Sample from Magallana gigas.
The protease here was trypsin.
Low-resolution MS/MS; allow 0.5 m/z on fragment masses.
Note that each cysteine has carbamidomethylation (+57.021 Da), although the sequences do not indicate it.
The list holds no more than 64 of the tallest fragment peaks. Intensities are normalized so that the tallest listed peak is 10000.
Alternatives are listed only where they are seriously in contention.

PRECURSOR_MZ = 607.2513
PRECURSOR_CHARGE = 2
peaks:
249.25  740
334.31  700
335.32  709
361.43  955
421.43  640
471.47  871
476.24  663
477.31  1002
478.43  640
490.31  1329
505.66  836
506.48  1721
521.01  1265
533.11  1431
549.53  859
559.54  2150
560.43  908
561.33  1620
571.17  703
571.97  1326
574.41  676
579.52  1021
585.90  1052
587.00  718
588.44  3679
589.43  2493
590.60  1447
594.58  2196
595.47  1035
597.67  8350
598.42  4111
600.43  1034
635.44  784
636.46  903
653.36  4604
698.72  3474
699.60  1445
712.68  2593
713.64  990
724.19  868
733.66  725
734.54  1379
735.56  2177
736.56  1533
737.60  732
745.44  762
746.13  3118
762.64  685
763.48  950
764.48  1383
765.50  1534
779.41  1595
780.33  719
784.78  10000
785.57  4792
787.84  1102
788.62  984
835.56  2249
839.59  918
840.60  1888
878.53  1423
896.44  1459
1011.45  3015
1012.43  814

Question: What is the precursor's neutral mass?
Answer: Taking the proton mass 1.00728 off the m/z and then multiplying by 2 gives 1212.488 Da.

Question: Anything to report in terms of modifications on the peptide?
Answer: No, there is none to report.

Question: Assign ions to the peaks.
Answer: y3 +GER at 361.43; y4 +E at 490.31; y5 +Y at 653.36; y6 +W at 839.59; y7 +G at 896.44; y8 +D at 1011.45; y8^2 at 506.48; b5 at 561.33; b6 +Y at 724.19; y5-H2O at 635.44; y8 M+1 at 1012.43

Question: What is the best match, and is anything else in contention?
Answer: MADGWYEGER (99%)

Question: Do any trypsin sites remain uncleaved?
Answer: Missed sites: 0.